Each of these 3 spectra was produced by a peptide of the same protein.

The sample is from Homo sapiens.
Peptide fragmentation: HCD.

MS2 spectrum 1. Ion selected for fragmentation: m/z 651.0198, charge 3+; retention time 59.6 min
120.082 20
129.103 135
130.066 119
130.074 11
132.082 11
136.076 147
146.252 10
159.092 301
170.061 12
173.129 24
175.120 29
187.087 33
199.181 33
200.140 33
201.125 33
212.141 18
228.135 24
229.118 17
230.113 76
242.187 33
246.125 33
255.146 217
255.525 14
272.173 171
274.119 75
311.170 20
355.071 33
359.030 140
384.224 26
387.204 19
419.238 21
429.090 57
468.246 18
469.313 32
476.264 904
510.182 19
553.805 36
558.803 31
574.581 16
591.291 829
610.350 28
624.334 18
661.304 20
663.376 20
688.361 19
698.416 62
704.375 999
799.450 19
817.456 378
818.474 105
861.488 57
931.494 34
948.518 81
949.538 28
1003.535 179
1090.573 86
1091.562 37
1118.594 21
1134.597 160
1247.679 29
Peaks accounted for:
175.120  y1
272.173  y2
419.238  y3
476.264  y4
591.291  y5
704.375  y6
817.456  y7
1003.535  y8
1090.573  y9
242.187  b2
469.313  b4
698.416  b6
861.488  b7
948.518  b8
1134.597  b9
1247.679  b10
255.146  y2-NH3
799.450  y7-H2O
931.494  b8-NH3
558.803  b9-H2O 2+
200.140  int NL-CO
201.125  int LD-CO
228.135  int NL
229.118  int LD
230.113  int TQ
246.125  int SW-CO
274.119  int SW
387.204  int SWL
120.082  immonium F
136.076  immonium Y
159.092  immonium W
First choice: LKNLTQYSWLLDGFPR (0.98)

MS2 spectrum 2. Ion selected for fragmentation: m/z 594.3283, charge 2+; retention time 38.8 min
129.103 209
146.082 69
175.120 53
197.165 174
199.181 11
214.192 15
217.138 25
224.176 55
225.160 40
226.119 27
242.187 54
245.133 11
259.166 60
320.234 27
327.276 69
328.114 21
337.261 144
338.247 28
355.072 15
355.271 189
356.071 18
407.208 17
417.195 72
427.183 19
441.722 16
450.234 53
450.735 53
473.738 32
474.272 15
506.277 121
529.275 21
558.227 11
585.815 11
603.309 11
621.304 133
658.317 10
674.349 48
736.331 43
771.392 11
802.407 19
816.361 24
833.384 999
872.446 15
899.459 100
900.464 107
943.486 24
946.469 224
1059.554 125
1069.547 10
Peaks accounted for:
175.120  y1
407.208  y3
506.277  y4
621.304  y5
736.331  y6
833.384  y7
417.195  y7 2+
946.469  y8
473.738  y8 2+
1059.554  y9
242.187  b2
355.271  b3
816.361  y7-NH3
224.176  b2-H2O
225.160  b2-NH3
337.261  b3-H2O
338.247  b3-NH3
214.192  a2
327.276  a3
585.815  prec-NH3 2+
328.114  int PDD
427.183  int PDDV
558.227  int PDDVM
First choice: KLIPDDVMTR (0.99)

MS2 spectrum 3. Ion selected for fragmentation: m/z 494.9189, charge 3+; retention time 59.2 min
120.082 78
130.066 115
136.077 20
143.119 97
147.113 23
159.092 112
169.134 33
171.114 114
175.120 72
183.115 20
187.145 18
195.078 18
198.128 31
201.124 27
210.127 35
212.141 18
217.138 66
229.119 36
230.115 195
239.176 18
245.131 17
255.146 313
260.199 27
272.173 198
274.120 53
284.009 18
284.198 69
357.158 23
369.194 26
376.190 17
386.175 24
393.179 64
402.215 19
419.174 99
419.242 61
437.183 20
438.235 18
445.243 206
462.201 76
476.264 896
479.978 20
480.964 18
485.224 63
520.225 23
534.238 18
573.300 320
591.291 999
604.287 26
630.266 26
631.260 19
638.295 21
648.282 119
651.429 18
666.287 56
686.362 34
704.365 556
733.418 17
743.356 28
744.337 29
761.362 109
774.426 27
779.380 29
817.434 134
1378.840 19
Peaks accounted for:
175.120  y1
272.173  y2
419.242  y3
210.127  y3 2+
476.264  y4
591.291  y5
230.115  b2
393.179  b3
666.287  b5
779.380  b6
255.146  y2-NH3
402.215  y3-NH3
686.362  y6-H2O
462.201  b4-H2O
648.282  b5-H2O
761.362  b6-H2O
638.295  a5
201.124  int LD-CO
229.119  int LD
245.131  int FP
274.120  int SW
419.174  int YSW-H2O
437.183  int YSW
120.082  immonium F
136.077  immonium Y
159.092  immonium W
First choice: TQYSWLLDGFPR (0.99)

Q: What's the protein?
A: GTP:AMP phosphotransferase AK3, mitochondrial (AK3, Q9UIJ7).

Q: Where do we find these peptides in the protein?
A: KLIPDDVMTR (64-73), LKNLTQYSWLLDGFPR (79-94), TQYSWLLDGFPR (83-94).

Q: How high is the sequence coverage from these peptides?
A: Coverage: 26 of 227 residues, 11%.